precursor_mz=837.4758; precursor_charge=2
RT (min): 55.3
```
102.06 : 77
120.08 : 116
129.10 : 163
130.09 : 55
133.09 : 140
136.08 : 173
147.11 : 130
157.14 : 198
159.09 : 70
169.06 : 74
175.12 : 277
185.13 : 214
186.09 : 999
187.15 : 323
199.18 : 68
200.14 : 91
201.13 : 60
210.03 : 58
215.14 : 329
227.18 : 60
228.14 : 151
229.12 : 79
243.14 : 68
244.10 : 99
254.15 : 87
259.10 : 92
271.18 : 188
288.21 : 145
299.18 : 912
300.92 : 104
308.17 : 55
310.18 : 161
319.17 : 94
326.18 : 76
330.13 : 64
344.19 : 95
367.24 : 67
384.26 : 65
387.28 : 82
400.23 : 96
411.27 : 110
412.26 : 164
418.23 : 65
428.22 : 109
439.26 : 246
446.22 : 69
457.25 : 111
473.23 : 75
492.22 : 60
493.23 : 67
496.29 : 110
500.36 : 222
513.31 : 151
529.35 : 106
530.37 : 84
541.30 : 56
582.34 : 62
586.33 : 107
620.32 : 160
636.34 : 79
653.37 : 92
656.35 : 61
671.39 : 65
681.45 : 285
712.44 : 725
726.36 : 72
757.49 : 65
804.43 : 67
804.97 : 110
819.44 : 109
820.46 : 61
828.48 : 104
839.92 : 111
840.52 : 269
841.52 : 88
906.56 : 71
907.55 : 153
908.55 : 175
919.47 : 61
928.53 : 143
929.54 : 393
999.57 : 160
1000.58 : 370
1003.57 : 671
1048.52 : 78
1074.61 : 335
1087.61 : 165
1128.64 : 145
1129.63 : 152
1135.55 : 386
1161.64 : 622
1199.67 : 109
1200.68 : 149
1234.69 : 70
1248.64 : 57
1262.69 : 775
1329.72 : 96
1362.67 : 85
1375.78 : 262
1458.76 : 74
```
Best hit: ANILTSAYQPDLVIR (99%)
Elemental formula: C75H124N20O23
Theoretical neutral mass: 1672.9148 Da
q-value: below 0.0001
Protein: 2-succinyl-5-enolpyruvyl-6-hydroxy-3-cyclohexene-1-carboxylate synthase (menD, A0AB35FZZ4)
Taxon: Leuconostoc gelidum
Measured neutral mass: 1672.937 Da
Residues whose order the peaks leave open: A1-N2, Y8-Q9, P10-D11
Peak identities: 175.12: y1; 288.21: y2; 387.28: y3; 500.36: y4; 712.44: y6; 1003.57: y8; 1074.61: y9; 1161.64: y10; 1262.69: y11; 1375.78: y12; 186.09: b2; 299.18: b3; 412.26: b4; 513.31: b5; 671.39: b7; 169.06: b2-NH3; 496.29: b5-NH3; 653.37: b7-H2O; 271.18: a3; 384.26: a4; 828.48: p-H2O++; 187.15: int. LT-CO; 199.18: int. IL-CO; 200.14: int. NI-CO; 201.13: int. DL-CO; 215.14: int. LT; 227.18: int. IL; 228.14: int. NI; 229.12: int. DL; 136.08: immonium Y
Apparently also in the isolation window: ALENISEDAIYFYK (2+), giving 147.11: y1; 185.13: b2; 310.18: y2; 428.22: b4; 457.25: y3; 541.30: b5; 620.32: y4; 1048.52: y8; 1135.55: y9; 1248.64: y10; 1362.67: y11

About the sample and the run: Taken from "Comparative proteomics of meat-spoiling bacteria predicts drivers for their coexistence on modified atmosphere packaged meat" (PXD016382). The sample: material: bacterial cells; medium: meat simulation medium; time: exponential growth phase. The proteins were cleaved with trypsin. Fragmentation was carried out by HCD, with Q Exactive HF-X as the instrument.